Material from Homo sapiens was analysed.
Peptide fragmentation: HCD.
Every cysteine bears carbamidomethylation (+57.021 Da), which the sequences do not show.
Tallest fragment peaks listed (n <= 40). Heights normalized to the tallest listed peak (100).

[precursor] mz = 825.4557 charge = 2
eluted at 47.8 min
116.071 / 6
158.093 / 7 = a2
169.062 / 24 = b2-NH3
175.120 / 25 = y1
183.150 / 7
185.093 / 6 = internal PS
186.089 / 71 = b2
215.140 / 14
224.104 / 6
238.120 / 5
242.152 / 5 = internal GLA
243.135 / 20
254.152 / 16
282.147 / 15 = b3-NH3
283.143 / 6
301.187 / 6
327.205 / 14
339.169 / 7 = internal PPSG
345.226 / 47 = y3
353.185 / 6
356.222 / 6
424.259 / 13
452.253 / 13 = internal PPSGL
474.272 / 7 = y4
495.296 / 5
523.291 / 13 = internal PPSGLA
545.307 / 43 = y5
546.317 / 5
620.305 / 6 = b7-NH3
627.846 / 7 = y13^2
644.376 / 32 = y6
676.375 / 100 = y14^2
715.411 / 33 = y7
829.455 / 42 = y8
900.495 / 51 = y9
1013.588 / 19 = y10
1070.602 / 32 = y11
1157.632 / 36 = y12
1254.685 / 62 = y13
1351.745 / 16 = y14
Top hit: ANLPPSGLANAVAEGIR
Est. probability: 0.99
PTMs: none
Chemical formula: C71H120N22O23
Calculated mass: 1648.8897 Da
Share of listed intensity explained: 84%
Cleavages seen: 14 of 16
Source protein: Hepatitis A virus cellular receptor 2 (HAVCR2, Q8TDQ0)
Residues: 243-259
Measured neutral mass: 1648.897 Da